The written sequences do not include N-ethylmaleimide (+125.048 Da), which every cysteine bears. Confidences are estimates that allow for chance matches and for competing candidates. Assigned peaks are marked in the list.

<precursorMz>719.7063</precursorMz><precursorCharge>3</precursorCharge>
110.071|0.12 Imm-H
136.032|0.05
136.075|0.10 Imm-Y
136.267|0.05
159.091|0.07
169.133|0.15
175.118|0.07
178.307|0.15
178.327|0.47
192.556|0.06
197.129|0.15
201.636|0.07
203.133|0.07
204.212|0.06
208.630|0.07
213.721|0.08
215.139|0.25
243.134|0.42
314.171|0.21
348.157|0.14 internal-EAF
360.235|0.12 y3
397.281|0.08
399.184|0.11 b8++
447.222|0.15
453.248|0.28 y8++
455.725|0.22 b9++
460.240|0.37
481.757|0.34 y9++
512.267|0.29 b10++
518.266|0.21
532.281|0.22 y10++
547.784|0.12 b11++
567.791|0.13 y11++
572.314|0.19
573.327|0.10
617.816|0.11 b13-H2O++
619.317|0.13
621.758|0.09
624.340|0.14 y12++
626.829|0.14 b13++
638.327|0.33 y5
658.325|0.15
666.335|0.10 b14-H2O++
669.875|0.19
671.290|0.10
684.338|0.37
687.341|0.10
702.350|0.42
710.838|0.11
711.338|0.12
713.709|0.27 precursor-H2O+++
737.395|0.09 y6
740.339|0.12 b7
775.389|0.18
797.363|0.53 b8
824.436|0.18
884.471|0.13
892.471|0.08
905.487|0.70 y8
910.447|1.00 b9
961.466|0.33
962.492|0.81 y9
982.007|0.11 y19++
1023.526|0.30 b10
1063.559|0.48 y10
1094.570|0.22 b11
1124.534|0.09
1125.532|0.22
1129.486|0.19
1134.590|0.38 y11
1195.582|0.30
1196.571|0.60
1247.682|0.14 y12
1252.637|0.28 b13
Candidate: HGPTEAFGLIATGPAVYDGRK
Confidence in the match: 99%
Competing matches: none
Elemental formula: C97H149N27O29
Precursor mass error: -2.0 ppm
Explained intensity: 52%
Cleavages seen: 11 of 20
Residues whose order the peaks leave open: H1-G2, P3-F7, P14-A15, Y17-D18, G19-K21

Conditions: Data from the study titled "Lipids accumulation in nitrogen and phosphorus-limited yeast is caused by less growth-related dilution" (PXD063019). The study covers Yarrowia lipolytica and Rhodotorula toruloides. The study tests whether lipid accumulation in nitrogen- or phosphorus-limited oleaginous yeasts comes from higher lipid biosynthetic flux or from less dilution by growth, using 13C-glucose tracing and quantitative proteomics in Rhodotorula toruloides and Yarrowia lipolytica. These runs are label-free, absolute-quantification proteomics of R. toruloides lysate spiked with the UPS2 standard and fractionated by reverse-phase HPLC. The sample: strain: IFO0880; material: cells; method: label-free data-dependent acquisition, Orbitrap Fusion Lumos. Proteins were digested with trypsin. The fragmentation method was HCD.